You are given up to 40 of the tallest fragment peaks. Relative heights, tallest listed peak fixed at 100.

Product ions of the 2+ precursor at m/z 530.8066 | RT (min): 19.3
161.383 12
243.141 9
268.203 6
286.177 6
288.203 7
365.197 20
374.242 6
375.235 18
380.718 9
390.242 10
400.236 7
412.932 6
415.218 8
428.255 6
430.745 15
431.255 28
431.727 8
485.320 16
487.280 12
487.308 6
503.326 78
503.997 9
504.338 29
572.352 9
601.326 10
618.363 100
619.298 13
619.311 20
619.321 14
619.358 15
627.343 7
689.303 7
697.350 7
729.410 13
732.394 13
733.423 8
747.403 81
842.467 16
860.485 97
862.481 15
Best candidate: SILEDLRSK
Assignment confidence: secure, 99%
Mods: none; Intensity explained: 59%; Cleavages seen: 6 of 8
Annotation:
390.242: y3
503.326: y4
618.363: y5
747.403: y6
860.485: y7
430.745: y7(2+)
487.280: y8(2+)
485.320: y4-H2O
601.326: y5-NH3
365.197: y6-H2O(2+)
842.467: y7-H2O

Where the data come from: The sample material stems from Ovis aries. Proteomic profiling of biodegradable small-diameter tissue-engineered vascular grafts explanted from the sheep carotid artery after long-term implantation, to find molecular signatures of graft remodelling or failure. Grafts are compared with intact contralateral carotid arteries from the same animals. Protein cleavage by trypsin. The mass spectrometer used for acquisition was timsTOF Pro.